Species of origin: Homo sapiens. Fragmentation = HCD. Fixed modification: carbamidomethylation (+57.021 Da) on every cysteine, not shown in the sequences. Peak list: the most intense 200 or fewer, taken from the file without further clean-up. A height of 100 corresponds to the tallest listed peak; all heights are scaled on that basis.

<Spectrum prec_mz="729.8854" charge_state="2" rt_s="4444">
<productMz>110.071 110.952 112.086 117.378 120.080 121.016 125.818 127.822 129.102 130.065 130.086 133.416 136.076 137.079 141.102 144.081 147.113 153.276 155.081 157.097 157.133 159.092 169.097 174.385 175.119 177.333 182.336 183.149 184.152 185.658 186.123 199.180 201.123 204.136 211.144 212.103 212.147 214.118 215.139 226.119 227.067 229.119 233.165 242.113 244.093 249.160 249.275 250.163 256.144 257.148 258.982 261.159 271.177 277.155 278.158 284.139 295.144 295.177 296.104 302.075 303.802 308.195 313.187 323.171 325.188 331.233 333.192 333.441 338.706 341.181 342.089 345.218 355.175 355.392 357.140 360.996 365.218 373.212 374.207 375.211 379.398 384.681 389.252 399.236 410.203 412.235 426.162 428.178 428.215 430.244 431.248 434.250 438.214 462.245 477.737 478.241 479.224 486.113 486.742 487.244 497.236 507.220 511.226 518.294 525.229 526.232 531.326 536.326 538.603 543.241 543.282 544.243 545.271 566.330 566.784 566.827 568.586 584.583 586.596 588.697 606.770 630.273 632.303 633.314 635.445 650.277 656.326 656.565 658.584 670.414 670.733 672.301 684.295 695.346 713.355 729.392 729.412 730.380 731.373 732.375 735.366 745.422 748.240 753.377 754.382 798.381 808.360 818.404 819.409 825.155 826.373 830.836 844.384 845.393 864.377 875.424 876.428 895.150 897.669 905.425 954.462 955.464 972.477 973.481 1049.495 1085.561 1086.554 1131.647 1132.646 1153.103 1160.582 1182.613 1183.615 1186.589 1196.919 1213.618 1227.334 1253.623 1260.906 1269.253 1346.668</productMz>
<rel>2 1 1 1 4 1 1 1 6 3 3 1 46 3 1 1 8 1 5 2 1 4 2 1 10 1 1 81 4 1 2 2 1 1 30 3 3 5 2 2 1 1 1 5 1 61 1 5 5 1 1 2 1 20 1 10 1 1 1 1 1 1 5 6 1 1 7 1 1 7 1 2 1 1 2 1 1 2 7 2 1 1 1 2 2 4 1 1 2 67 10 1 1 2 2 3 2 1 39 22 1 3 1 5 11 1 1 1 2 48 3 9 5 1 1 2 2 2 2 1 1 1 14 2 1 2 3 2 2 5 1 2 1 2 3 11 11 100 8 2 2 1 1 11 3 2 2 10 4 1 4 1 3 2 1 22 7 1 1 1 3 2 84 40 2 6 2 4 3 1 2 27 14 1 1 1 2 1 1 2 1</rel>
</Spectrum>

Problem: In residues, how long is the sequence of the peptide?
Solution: 13 residues long.

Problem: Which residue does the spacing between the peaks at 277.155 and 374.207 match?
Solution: The spacing comes out at 97.052. That corresponds to proline (P), residue mass 97.053.

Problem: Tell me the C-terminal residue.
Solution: K, lysine.

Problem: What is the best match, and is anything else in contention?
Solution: YIPLPGSVSDPWK - 99%

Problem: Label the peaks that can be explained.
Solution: 129.102 y1-H2O+, 130.086 y1-NH3+, 136.076 immonium Y, 137.079 immonium Y 13C, 147.113 y1+, 155.081 int. PG, 159.092 immonium W, 183.149 int. IP-CO, 184.152 int. IP-CO 13C, 211.144 int. IP, 212.147 int. IP 13C, 242.113 int. PGS, 249.160 a2+, 250.163 a2+ 13C, 256.144 int. PW-CO, 257.148 int. PW-CO 13C, 277.155 b2+, 278.158 b2+ 13C, 284.139 int. PW, 308.195 int. PLP, 333.192 y2+, 341.181 int. PGSV, 365.218 int. PLPG, 374.207 b3+, 375.211 b3+ 13C, 412.235 y3-H2O+, 428.215 int. PGSVS, 430.244 y3+, 431.248 y3+ 13C, 438.214 y8++, 477.737 y9-H2O++, 486.742 y9++, 487.244 y9++ 13C, 543.241 int. PGSVSD, 543.282 y10++, 544.243 int. PGSVSD 13C, 545.271 y4+, 566.330 b5-H2O+, 632.303 y5+, 713.355 y6-H2O+, 818.404 y7+, 819.409 y7+ 13C, 875.424 y8+, 876.428 y8+ 13C, 954.462 y9-H2O+, 955.464 y9-H2O+ 13C, 972.477 y9+, 973.481 y9+ 13C, 1085.561 y10+, 1182.613 y11+, 1183.615 y11+ 13C

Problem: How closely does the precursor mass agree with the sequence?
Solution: Calc. m/z 729.8850, error +0.5 ppm.

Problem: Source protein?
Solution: Neutral cholesterol ester hydrolase 1 (NCEH1, Q6PIU2), residues 20 to 32.